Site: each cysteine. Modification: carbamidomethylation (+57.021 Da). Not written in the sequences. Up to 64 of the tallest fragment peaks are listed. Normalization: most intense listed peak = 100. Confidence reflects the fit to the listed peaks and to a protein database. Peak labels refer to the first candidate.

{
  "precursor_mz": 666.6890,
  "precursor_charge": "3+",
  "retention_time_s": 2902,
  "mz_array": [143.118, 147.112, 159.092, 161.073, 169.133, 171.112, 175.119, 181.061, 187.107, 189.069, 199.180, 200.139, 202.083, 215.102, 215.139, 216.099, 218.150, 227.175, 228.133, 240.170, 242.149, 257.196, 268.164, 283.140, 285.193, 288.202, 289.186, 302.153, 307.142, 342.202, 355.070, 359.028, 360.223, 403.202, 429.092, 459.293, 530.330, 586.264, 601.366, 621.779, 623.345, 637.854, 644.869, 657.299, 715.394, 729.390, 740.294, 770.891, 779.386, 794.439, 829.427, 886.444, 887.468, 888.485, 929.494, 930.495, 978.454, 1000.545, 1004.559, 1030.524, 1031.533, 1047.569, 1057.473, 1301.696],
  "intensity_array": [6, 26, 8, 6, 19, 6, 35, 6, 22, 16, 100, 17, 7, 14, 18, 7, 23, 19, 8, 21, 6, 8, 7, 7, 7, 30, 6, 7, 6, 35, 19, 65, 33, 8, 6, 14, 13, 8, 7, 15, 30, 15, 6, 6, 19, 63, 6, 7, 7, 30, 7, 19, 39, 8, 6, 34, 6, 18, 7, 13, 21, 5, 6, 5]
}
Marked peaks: 147.112 y1 +K, 218.150 y2 +A, 289.186 y3 +A, 360.223 y4 +A, 459.293 y5 +V, 530.330 y6 +A, 601.366 y7 +A, 1000.545 y11, 886.444 y18++, 227.175 b2 +II, 342.202 b3 +D, 200.139 y2-H2O, 199.180 a2, 242.149 internal AAV
Interpretation: IIDVQEGDKADVNAAVAAAK
Chance of being right: 0.99
Modifications: none
Elemental formula: C85H144N24O31
Precursor error: +1.1 ppm
Matched intensity: 31%
Bond coverage: 10 of 19
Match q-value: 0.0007
Residues the ladder does not order: V4-K9, A10-N13

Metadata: Derived from Dreissena polymorpha. Digestion of the proteins employed trypsin. Mass spectrometer: Q Exactive HF.